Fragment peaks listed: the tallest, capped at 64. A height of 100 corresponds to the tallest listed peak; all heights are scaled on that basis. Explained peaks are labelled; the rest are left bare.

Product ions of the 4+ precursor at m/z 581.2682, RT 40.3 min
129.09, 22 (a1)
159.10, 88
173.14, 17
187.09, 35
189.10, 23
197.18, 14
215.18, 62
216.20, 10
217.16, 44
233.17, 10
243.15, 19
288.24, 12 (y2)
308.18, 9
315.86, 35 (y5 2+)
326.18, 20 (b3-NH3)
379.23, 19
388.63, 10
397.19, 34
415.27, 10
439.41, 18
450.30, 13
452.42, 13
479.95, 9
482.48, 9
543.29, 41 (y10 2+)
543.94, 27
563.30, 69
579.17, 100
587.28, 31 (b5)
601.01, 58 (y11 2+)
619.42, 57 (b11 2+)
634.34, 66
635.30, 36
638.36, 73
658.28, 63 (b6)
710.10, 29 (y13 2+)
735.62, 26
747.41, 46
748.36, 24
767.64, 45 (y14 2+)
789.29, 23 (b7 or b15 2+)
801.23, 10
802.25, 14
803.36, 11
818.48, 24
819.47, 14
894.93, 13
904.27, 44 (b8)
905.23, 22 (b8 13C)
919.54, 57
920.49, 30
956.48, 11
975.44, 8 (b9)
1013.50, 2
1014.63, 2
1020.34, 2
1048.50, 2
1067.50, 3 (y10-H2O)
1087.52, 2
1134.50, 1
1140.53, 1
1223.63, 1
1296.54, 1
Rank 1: RDAEDAMDAM[Oxidation]DGAVLDGRELR
ID confidence: probable, 90%
Theoretical neutral mass: 2321.0376 Da
Cleavages seen: 9 of 20
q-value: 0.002
Organism: Mus musculus
Stretches of unproven order: R1-D5, G12-D16, G17-E19, L20-R21

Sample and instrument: This sample is of Mus musculus origin. The study examines the order of chromatin and transcription changes during X chromosome loss of activity, induced by doxycycline-driven Xist expression in female mouse embryonic stem cells. To find HDAC3 interaction partners, anti-FLAG immunoprecipitations from endogenously 3xFLAG-tagged HDAC3 cells were compared with untagged parental cells by label-free mass spectrometry, in five replicates each. Experimental condition: strain: TX1072 female embryonic stem cell line or derived clone; material: embryonic stem cell nuclear extract; extract: anti-FLAG immunoprecipitation, on-bead digest. Protein digestion was performed with trypsin. How were the spectra acquired? On Orbitrap Fusion, using HCD. Fragment masses are of low resolution, good to about 0.5 m/z.